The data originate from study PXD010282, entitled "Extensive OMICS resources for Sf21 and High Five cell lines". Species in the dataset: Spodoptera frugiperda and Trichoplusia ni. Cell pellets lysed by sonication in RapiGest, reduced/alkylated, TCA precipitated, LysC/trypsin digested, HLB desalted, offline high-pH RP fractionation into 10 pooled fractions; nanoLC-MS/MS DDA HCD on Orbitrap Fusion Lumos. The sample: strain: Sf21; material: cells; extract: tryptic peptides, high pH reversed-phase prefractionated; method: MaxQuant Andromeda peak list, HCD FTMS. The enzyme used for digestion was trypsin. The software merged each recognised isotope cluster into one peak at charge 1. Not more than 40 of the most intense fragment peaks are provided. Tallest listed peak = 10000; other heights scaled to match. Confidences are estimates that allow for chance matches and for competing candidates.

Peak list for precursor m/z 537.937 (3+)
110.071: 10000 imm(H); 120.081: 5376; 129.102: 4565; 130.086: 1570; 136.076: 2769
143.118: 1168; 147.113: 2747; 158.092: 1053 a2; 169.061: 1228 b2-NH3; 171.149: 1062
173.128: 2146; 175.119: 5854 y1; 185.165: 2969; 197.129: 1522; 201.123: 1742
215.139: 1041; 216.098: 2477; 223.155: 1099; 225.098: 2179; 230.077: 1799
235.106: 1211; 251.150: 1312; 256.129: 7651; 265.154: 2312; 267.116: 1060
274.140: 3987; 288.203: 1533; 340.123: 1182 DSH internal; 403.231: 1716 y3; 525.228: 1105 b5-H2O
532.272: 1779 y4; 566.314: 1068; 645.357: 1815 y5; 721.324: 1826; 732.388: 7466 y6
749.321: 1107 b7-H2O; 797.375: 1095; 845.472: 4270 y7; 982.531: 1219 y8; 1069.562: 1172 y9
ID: QGELDSHLSLEVER
Reliability: secure, 99%
Modified residues: none
Chemical formula: C67H110N20O26
Bond coverage: 8 of 13